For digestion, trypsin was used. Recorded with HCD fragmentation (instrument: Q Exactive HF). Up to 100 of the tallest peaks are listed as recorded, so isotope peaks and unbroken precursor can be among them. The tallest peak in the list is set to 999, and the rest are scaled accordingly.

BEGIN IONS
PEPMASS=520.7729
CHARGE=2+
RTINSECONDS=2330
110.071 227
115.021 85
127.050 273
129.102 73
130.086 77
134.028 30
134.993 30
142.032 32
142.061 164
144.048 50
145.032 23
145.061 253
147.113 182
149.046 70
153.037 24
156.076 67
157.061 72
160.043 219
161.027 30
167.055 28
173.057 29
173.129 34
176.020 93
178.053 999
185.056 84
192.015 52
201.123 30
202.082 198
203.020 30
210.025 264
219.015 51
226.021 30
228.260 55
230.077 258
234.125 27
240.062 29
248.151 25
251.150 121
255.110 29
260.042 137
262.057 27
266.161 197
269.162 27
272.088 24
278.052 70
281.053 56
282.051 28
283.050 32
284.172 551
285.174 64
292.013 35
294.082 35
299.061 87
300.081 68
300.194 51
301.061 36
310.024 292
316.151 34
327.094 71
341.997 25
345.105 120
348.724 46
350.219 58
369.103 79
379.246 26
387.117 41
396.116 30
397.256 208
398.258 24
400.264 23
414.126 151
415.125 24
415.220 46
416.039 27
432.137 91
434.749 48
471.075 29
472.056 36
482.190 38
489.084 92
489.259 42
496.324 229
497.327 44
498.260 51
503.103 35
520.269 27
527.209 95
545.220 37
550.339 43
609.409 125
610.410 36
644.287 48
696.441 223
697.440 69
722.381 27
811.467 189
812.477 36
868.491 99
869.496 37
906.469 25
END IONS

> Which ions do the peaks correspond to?
y_1+ 147.113 | y_2+ 284.172 | y_3+ 397.256 | y_4+ 496.324 | y_5+ 609.409 | y_6+ 696.441 | y_6++ 348.724 | y_7+ 811.467 | y_8+ 868.491 | y_8++ 434.749 | b_1+ 173.057 | b_2+ 230.077 | b_3+ 345.105 | b_4+ 432.137 | b_5+ 545.220 | b_6+ 644.287 | y_1-H2O+ 129.102 | y_1-NH3+ 130.086 | y_2-H2O+ 266.161 | y_3-H2O+ 379.246 | b_3-H2O+ 327.094 | b_4-H2O+ 414.126 | b_5-H2O+ 527.209 | a_1+ 145.061 | a_2+ 202.082 | int. SLV 300.194 | int. DSL 316.151 | int. VIH 350.219 | int. DSLV 415.220 | immonium H 110.071 | y_2+ isotope 285.174 | y_3+ isotope 398.258 | y_4+ isotope 497.327 | y_5+ isotope 610.410 | y_6+ isotope 697.440 | y_7+ isotope 812.477 | y_8+ isotope 869.496

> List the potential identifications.
[Carbamidomethyl]-DGDSLVIHK, high, 85%

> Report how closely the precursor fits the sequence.
Against the calculated m/z of 520.7722, the error is +1.4 ppm.